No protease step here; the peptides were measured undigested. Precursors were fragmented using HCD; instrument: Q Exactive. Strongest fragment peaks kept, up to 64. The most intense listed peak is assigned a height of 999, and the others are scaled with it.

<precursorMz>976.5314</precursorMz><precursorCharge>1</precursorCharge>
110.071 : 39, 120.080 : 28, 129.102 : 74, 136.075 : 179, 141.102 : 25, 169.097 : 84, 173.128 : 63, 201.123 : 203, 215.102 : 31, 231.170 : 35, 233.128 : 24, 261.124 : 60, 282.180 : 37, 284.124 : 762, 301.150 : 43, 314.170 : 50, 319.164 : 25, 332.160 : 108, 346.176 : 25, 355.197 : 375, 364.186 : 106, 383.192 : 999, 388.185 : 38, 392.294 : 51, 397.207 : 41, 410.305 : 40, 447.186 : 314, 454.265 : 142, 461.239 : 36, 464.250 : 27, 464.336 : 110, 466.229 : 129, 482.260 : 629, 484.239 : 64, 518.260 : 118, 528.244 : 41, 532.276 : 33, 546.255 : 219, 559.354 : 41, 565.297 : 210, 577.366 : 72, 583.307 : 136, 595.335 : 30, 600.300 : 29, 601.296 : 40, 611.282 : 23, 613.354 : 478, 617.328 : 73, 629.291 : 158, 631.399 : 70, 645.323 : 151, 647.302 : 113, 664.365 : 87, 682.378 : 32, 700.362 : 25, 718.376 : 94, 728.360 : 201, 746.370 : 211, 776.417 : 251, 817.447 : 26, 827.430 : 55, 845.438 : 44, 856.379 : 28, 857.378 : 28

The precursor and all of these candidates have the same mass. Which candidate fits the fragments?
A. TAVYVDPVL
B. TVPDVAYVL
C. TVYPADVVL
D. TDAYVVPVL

C - TVYPADVVL. Ion matches (b and y): 3 for A, 6 for B, 10 for C and 3 for D.

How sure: 99%
Ions assigned: 231.170: y(2); 613.354: y(6); 776.417: y(7); 201.123: b(2); 364.186: b(3); 461.239: b(4); 532.276: b(5); 647.302: b(6); 746.370: b(7); 845.438: b(8); 629.291: b(6)-H2O; 728.360: b(7)-H2O; 827.430: b(8)-H2O; 173.128: a(2); 718.376: a(7); 817.447: a(8); 284.124: int PAD; 314.170: int DVV; 332.160: int YPA; 383.192: int PADV; 447.186: int YPAD; 482.260: int PADVV; 136.075: Imm-Y